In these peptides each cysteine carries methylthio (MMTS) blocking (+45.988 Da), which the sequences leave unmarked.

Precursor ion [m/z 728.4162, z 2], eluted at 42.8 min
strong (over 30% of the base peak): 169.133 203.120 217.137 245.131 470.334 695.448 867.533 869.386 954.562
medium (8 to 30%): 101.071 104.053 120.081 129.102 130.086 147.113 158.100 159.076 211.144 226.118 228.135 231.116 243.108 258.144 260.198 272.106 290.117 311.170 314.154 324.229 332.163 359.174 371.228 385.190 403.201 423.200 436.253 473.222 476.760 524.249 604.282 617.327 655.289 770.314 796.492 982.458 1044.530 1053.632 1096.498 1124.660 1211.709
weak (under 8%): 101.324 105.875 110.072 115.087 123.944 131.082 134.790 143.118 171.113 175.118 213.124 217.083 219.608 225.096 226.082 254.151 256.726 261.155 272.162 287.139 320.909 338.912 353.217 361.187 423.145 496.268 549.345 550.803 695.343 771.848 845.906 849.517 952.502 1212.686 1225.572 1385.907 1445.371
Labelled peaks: 101.071: Q immonium, 104.053: M immonium, 129.102: y1-H2O, 130.086: y1-NH3, 131.082: SA-CO internal, 143.118: AV-CO internal, 147.113: y1, 159.076: SA internal, 171.113: AV internal, 211.144: PL internal, 217.137: a2, 226.118: PQ internal, 245.131: b2, 258.144: SAV internal, 260.198: y2, 272.106: MSA-H2O internal, 290.117: MSA internal, 314.154: b3-H2O, 324.229: PLL internal, 332.163: b3, 385.190: b4-H2O, 403.201: b4, 436.253: PQPL internal, 470.334: y4, 695.448: y6, 796.492: y7, 849.517: y8-H2O, 867.533: y8, 954.562: y9, 1053.632: y10, 1124.660: y11, 1211.709: y12
What it could be:
  LMSAVSATPQPLLK	very strong
PTMs: none
Elemental formula: C65H114N16O19S
Error: +0.8 ppm
Cleavages seen: 10 of 13
Residues whose order the peaks leave open: L1-M2, P9-Q10, P11-L12

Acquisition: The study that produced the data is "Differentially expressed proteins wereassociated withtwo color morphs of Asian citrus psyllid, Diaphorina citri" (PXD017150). The sample comes from Diaphorina citri. The enzyme used for digestion was trypsin. MS used: Q Exactive.